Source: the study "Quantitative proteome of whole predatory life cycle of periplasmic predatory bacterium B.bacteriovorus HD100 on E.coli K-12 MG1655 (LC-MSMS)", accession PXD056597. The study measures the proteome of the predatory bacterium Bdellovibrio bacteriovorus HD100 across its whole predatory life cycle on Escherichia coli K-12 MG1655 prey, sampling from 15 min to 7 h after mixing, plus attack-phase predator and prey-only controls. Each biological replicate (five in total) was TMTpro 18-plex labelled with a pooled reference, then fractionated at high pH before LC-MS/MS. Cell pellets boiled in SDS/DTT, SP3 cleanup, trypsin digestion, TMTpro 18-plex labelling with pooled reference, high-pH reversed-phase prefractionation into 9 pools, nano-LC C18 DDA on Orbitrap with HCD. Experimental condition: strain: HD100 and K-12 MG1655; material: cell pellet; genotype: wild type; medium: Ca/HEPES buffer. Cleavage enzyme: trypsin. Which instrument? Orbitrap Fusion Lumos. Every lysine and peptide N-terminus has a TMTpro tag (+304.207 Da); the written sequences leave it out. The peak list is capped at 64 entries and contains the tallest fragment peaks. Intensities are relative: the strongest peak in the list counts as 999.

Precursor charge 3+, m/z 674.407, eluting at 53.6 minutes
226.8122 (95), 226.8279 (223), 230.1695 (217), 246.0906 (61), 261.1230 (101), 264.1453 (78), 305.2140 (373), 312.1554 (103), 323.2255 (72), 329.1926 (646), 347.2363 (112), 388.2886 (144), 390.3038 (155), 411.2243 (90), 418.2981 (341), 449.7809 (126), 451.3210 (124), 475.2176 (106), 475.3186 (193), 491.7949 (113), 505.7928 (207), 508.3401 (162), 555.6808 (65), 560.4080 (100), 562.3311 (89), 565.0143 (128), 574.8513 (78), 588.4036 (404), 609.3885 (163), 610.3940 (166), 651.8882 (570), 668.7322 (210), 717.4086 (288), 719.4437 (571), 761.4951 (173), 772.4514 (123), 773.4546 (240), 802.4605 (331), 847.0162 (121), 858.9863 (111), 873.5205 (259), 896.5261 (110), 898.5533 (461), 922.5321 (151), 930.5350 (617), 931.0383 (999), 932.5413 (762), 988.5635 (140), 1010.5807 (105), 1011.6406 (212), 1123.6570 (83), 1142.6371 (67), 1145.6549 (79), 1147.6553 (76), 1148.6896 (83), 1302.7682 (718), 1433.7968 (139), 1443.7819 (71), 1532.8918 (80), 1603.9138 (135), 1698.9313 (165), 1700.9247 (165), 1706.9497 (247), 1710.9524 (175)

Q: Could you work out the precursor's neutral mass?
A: In daltons, 2020.199, from (m/z − 1.00728) × 3.

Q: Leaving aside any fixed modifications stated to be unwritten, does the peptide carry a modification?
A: None to report.

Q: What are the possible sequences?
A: {"IGIMPGHIHKPGR": 0.99}

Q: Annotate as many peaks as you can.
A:
305.2140 → tag ion
329.1926 → y3
390.3038 → a1
418.2981 → b1
449.7809 → y5^2+
475.3186 → b2
505.7928 → b7^2+
560.4080 → a3
562.3311 → b8^2+
574.8513 → y7^2+
588.4036 → b3
651.8882 → y9^2+
668.7322 → parent-17^3+
717.4086 → y10^2+
719.4437 → b4
761.4951 → y4
802.4605 → y12^2+
847.0162 → b10^2+
873.5205 → b6
898.5533 → y5
1010.5807 → b7
1011.6406 → y6
1123.6570 → b8
1148.6896 → y7
1302.7682 → y9
1603.9138 → y12

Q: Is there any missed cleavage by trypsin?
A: No.

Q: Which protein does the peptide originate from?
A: Succinate--CoA ligase [ADP-forming] subunit alpha (sucD, Q6MGW0), residues 135 to 147.

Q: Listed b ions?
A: b1, b2, b3, b4, b6, b7, b8 and b10.

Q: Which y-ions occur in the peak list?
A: y3, y4, y5, y6, y7, y9, y10 and y12.